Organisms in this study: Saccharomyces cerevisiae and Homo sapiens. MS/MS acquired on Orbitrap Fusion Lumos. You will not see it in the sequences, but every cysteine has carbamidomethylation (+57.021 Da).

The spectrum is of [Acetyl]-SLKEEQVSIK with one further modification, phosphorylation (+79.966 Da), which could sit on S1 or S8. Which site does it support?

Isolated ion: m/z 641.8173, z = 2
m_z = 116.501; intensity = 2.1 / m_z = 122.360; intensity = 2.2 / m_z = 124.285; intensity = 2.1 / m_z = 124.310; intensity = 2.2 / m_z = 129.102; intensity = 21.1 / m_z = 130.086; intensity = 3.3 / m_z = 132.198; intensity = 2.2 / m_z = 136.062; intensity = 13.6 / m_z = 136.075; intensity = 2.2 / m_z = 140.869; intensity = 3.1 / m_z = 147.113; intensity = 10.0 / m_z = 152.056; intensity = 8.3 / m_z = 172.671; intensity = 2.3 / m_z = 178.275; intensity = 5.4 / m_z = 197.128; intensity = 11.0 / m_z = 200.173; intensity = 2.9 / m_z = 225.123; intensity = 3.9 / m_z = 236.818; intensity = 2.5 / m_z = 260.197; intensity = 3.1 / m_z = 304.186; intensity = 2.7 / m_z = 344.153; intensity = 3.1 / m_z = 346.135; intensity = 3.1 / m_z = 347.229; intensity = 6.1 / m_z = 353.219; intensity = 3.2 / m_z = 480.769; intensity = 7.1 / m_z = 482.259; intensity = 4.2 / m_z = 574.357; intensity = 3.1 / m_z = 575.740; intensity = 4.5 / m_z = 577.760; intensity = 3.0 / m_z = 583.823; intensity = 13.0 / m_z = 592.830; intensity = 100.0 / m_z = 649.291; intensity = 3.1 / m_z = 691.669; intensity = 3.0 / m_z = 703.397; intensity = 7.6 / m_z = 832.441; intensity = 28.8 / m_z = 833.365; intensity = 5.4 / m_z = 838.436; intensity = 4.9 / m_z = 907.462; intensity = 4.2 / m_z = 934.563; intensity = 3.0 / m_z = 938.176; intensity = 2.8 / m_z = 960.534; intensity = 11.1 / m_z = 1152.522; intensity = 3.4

The position is S1, as in [Acetyl]-S[Phospho]LKEEQVSIK. The assignment to S1 agrees with y6 at 703.397, y7 at 832.441 and y8 at 960.534, while the assignment to S8 does not.

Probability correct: 0.99
Fragment annotation: 147.113 (y1); 260.197 (y2); 347.229 (y3); 574.357 (y5); 703.397 (y6); 832.441 (y7); 960.534 (y8); 480.769 (y8^2); 129.102 (y1-H2O); 130.086 (y1-NH3); 225.123 (b2-H3PO4); 353.219 (b3-H3PO4); 482.259 (b4-H3PO4); 346.135 (b5-H2O^2); 838.436 (b7-H3PO4); 592.830 (prec-H3PO4^2)